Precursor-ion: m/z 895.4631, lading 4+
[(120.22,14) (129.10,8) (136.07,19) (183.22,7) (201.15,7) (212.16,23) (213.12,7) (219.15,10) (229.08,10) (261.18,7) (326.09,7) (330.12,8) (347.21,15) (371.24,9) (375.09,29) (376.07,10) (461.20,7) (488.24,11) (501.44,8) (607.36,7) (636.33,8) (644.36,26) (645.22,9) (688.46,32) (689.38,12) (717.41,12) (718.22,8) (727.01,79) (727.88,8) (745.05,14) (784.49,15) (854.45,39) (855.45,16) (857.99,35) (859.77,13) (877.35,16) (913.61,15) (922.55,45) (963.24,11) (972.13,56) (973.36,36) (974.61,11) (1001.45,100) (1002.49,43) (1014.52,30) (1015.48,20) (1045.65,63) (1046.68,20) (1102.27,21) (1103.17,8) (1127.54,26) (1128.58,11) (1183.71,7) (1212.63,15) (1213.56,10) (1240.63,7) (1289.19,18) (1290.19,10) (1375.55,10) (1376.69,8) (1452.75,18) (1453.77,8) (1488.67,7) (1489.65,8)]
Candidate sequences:
- RTAVSEPLFPNYLFVEFDPEVIHTTTINATR selected as M+1: 0.90
Modifications: none; Elemental formula: C164H249N41O49; Calculated mass: 3576.8253 Da; Observed mass: 3577.823 Da (M+1 peak)
What each peak is:
129.10	a1
136.07	imm(Y)
330.12	y3-NH3
347.21	y3
371.24	b7++
461.20	y4
501.44	b9++
644.36	b6
645.22	b6 iso1
688.46	b12++
727.01	y13++
745.05	b13++
784.49	y14++
854.45	b8
855.45	b8 iso1
857.99	y15++
859.77	y22+++ or b15-NH3++
877.35	y8
913.61	y16-H2O++
922.55	y16++
972.13	y17++
1001.45	b9
1002.49	b9 iso1
1014.52	y9
1015.48	y9 iso1
1045.65	y18++
1102.27	y19++
1127.54	y10
1128.58	y10 iso1
1183.71	y20++
1212.63	b11
1213.56	b11 iso1
1240.63	y21++
1289.19	y22++
1375.55	b12
1376.69	b12 iso1
1452.75	y13
1453.77	y13 iso1
1488.67	b13
1489.65	b13 iso1

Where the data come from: The protease used was trypsin. The instrument in this experiment was Orbitrap Fusion; ions were fragmented by HCD. Fragment tolerance: 0.5 m/z.